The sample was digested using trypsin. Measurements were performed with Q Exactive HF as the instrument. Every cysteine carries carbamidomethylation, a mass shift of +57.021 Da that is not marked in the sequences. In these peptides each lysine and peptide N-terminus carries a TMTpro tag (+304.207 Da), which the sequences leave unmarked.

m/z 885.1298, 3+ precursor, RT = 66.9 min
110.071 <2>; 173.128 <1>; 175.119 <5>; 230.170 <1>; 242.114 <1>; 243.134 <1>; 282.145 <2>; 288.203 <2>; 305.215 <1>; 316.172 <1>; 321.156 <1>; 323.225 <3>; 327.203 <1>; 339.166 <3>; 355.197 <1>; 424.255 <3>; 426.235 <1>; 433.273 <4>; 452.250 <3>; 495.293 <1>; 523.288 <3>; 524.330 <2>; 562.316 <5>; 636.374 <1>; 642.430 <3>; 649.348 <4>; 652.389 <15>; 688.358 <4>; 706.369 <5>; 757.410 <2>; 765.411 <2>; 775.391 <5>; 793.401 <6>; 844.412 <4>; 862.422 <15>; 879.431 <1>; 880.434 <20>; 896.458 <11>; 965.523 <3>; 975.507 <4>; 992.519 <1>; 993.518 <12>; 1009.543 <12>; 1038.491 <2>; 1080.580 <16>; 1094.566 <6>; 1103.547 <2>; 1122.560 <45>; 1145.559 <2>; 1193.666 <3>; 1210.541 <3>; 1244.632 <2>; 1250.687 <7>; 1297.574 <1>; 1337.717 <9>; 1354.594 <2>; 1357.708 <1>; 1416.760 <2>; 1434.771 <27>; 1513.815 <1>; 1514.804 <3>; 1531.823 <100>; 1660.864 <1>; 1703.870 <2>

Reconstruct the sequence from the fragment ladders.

Taking the precursor at m/z 885.1298 with its charge of 3+, we get a neutral mass of 2652.368 Da.

From a start of water plus a proton (19.018), the y ions read from the C-terminal end:
y1 175.119: +156.101 = R
y2 288.203: +113.084 = L/I
y4 524.330: +236.127 = tentatively H + V, order unknown
y 652.389: +128.059 = tentatively Q, or A + G, order unknown
y 896.458: +244.069 = tentatively D + E, or M(+15.99) + P, order unknown
y 1009.543: +113.085 = L/I
y 1080.580: +71.037 = A
y 1193.666: +113.086 = L/I
y 1250.687: +57.021 = G
y 1337.717: +87.030 = S
y 1434.771: +97.054 = P
y 1531.823: +97.052 = P
y 1660.864: +129.041 = E
From the last y ion to the intact peptide (MH+): 992.51 = an unread stretch

b-ion ladder, read starting at the N-terminus, from a single proton (1.007):
b1 433.273: +432.266 = Q with the terminal +304.21
b2 562.316: +129.043 = E
b3 649.348: +87.032 = S
b4 706.369: +57.021 = G
b5 793.401: +87.032 = S
b6 880.434: +87.033 = S
b7 993.518: +113.084 = L/I
b8 1122.560: +129.042 = E

Reading, N- to C-terminus: QESGSSLEPPSGLAL{244.069}{128.059}{236.127}LR (unresolved stretches are given as masses). Mass does not tell L from I, so L stands for either.

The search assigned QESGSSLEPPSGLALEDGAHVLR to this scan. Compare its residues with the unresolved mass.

ED accounts for the 244.069 gap (calc. 244.070).
GA accounts for the 128.059 gap (calc. 128.059).
HV accounts for the 236.127 gap (calc. 236.127).
The peptide's calculated mass is 2652.368 Da.

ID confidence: high
Peaks accounted for:
mz,ion
175.119,y1
288.203,y2
524.330,y4
652.389,y6
896.458,y8
1009.543,y9
1080.580,y10
1193.666,y11
1250.687,y12
1337.717,y13
1434.771,y14
1531.823,y15
1660.864,y16
433.273,b1
562.316,b2
649.348,b3
706.369,b4
793.401,b5
880.434,b6
993.518,b7
1122.560,b8
879.431,y8-NH3
992.519,y9-NH3
1416.760,y14-H2O
1513.815,y15-H2O
1514.804,y15-NH3
757.410,y15-H2O^2
688.358,b4-H2O
775.391,b5-H2O
862.422,b6-H2O
975.507,b7-H2O
765.411,a5
965.523,a7
1094.566,a8
242.114,internal PSG
243.134,internal LE
282.145,internal PPS
339.166,internal PPSG
355.197,internal PSGL
426.235,internal PSGLA
452.250,internal PPSGL
523.288,internal PPSGLA
110.071,Imm-H
305.215,cleaved tag